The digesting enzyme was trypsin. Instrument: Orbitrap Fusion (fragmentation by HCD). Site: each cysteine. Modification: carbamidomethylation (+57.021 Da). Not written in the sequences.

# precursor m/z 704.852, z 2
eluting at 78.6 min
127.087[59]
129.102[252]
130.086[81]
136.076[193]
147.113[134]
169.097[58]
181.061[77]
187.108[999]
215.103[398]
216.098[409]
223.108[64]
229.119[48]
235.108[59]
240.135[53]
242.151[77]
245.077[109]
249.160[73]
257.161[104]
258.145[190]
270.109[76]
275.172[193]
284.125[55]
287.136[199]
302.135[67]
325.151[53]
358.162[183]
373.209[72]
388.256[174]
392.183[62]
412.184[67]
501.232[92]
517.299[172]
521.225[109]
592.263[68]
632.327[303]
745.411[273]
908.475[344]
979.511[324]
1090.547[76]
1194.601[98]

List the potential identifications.
DVSQAYIDELQK, confident

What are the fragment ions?
147.113 y(1) +K
275.172 y(2) +Q
388.256 y(3) +L
517.299 y(4) +E
632.327 y(5) +D
745.411 y(6) +I
373.209 y(6)++
908.475 y(7) +Y
979.511 y(8) +A
1194.601 y(10) +SQ
215.103 b(2) +DV
302.135 b(3) +S
501.232 b(5) +QA
129.102 y(1)-H2O
130.086 y(1)-NH3
257.161 y(2)-H2O
258.145 y(2)-NH3
1090.547 y(9)-NH3
284.125 b(3)-H2O
412.184 b(4)-H2O
187.108 a(2)
216.098 SQ internal
229.119 ID internal
235.108 AY internal
242.151 LQ internal
245.077 DE internal
287.136 SQA internal
358.162 IDE internal
392.183 YID internal
521.225 YIDE internal
136.076 imm. Y

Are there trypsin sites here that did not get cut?
Count: 0.

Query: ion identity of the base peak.
Ion a(2) is the peak at m/z 187.108: the first 2 residues (DV), charge 1+, minus CO.